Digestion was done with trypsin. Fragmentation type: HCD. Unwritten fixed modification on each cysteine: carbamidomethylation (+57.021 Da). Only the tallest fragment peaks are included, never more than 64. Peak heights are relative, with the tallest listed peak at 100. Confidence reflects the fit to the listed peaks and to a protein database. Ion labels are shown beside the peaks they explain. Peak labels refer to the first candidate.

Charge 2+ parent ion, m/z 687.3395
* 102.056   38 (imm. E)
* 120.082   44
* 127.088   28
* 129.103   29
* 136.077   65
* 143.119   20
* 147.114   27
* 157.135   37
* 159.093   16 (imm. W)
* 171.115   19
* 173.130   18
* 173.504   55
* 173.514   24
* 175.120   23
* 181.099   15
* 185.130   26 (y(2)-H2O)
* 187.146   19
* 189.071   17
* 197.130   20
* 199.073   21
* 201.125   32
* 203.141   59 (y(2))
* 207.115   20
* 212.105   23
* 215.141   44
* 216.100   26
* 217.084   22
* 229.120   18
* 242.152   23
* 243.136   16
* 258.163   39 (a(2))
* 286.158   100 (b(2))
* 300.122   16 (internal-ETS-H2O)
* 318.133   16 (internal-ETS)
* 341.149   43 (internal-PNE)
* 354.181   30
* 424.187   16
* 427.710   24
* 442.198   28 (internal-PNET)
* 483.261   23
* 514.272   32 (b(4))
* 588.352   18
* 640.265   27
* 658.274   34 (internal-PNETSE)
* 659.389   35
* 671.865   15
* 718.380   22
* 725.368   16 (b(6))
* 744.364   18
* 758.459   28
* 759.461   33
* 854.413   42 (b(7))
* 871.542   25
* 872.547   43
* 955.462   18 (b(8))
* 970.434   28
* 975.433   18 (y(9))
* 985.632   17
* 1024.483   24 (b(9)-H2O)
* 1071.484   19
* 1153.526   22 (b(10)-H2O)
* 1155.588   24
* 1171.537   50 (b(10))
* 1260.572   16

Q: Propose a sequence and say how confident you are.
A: VWLDPNETSEIA - very high, 99%